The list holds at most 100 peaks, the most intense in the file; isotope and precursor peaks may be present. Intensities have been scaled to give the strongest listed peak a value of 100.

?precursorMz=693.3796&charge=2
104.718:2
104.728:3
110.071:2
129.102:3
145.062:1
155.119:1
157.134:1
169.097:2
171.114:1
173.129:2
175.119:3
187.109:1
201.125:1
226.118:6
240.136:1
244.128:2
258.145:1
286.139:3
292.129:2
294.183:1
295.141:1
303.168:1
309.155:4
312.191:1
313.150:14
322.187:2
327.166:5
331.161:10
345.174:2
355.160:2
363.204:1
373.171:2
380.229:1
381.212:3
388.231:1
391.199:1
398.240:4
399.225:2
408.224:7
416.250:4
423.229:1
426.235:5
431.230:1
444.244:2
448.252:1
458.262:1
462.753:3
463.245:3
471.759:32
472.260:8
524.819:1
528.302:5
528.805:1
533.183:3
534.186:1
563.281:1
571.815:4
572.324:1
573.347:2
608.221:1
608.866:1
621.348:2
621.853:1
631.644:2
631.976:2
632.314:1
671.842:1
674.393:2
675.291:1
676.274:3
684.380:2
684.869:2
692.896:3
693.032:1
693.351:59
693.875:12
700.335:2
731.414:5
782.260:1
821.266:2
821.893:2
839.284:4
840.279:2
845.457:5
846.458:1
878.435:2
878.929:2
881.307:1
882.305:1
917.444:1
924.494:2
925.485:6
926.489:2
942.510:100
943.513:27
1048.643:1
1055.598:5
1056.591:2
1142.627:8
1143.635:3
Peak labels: 175.119 is y(1) +R | 388.231 is y(3) +NV | 573.347 is y(5) +GK | 674.393 is y(6) +T | 731.414 is y(7) +G | 845.457 is y(8) +N | 423.229 is y(8)++ | 942.510 is y(9) +P | 471.759 is y(9)++ | 1055.598 is y(10) +L | 528.302 is y(10)++ | 1142.627 is y(11) +S | 571.815 is y(11)++ | 621.348 is y(12)++ +V | 145.062 is b(2) +GS | 244.128 is b(3) +V | 331.161 is b(4) +S | 444.244 is b(5) +L | 924.494 is y(9)-H2O | 925.485 is y(9)-NH3 | 462.753 is y(9)-H2O++ | 463.245 is y(9)-NH3++ | 226.118 is b(3)-H2O | 313.150 is b(4)-H2O | 426.235 is b(5)-H2O | 303.168 is a(4) | 416.250 is a(5) | 684.869 is prec-NH3++ | 169.097 is int(SV-H2O) | 173.129 is int(SL-CO) | 187.109 is int(SV) | 201.125 is int(SL) | 472.260 is y(9)++ 13C | 528.805 is y(10)++ 13C | 621.853 is y(12)++ 13C | 846.458 is y(8) 13C | 926.489 is y(9)-NH3 13C | 943.513 is y(9) 13C | 1143.635 is y(11) 13C
Peptide call: GSVSLPNGTGKNVR
Est. probability: 0.99
Modifications: none | Molecular formula: C57H100N20O20 | Theoretical neutral mass: 1384.7423 Da | Share of listed intensity explained: 61% | Cleavages seen: 10 of 13 | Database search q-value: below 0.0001 | Protein's organism: Akkermansia muciniphila | Neutral mass: 1384.745 Da | Order not fixed by the main ion series: G1-S2, G10-K11, N12-V13

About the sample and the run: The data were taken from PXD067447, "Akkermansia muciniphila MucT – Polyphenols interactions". The sample originates from Akkermansia muciniphila ATCC BAA-835. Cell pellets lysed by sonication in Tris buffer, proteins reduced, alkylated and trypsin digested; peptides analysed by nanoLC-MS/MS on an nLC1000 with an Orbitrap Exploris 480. Recorded for this sample: strain: MucT (ATCC BAA-835); material: cells; medium: basal medium; treatment: vehicle control; time: 21 h. The peptides result from digestion with trypsin. How were the spectra acquired? On Orbitrap Exploris 480, using HCD.